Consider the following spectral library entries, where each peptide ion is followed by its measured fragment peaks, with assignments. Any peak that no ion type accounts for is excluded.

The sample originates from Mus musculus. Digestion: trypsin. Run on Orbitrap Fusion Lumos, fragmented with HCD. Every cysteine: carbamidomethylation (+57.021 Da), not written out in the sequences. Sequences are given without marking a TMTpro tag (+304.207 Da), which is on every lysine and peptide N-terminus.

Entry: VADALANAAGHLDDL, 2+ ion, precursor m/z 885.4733
[110.071 100] <H immonium>
[167.093 18] <int. GH-CO>
[195.088 29] <int. GH>
[223.156 14] <int. HL-CO>
[251.150 20] <int. HL>
[266.125 12] <int. AGH>
[305.214 20] <intact tag>
[308.173 20] <int. GHL>
[366.177 15] <int. HLD>
[376.289 13] <a1>
[404.284 51] <b1>
[423.200 16] <int. GHLD>
[590.347 60] <b3>
[612.300 30] <y5>
[648.354 46] <b11++>
[661.385 77] <b4>
[669.322 23] <y6>
[704.899 18] <b12++>
[740.355 13] <y7>
[762.413 25] <b13++>
[774.468 68] <b5>
[811.402 14] <y8>
[819.926 35] <b14++>
[845.507 58] <b6>
[959.551 50] <b7>
[1030.586 60] <b8>
[1101.622 51] <b9>
[1141.610 15] <b10-NH3>
[1158.642 68] <b10>
[1366.665 12] <y14>
Estimated confidence: 99%